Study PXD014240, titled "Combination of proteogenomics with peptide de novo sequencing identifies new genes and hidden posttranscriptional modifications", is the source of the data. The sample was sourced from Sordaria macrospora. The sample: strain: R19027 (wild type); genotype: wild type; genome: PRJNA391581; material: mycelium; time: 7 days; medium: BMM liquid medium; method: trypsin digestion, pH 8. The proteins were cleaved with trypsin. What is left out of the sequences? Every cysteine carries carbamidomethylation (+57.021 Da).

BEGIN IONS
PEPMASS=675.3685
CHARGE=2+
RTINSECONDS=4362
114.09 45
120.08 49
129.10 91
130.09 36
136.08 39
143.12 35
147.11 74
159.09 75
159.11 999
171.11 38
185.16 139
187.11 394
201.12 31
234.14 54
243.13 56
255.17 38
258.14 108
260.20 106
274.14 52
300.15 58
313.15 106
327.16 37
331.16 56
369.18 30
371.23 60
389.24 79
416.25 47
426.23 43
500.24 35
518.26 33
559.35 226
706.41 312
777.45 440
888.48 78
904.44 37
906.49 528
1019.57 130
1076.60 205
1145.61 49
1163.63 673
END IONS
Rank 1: SVSGLEAFGLELK
Chance of being right: 0.99
PTMs: none; Formula: C61H100N14O20; Monoisotopic mass: 1348.7238 Da; Share of listed intensity explained: 89%; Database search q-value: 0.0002; Protein: Translation machinery-associated protein 22 (SMACR_00465, A0A8S9A0H2); Taxon: Sordaria macrospora; Specificity: one end was not made by the enzyme; Order not shown by the fragments: S1-V2, G9-L10
Peak annotations: 147.11 [y1]; 260.20 [y2]; 389.24 [y3]; 559.35 [y5]; 706.41 [y6]; 777.45 [y7]; 906.49 [y8]; 1019.57 [y9]; 1076.60 [y10]; 1163.63 [y11]; 187.11 [b2]; 274.14 [b3]; 331.16 [b4]; 129.10 [y1-H2O]; 130.09 [y1-NH3]; 371.23 [y3-H2O]; 888.48 [y8-H2O]; 1145.61 [y11-H2O]; 313.15 [b4-H2O]; 426.23 [b5-H2O]; 159.11 [a2]; 143.12 [int. GL-CO]; 171.11 [int. GL]; 243.13 [int. LE]; 258.14 [int. SGL]; 300.15 [int. GLE]; 120.08 [immonium F]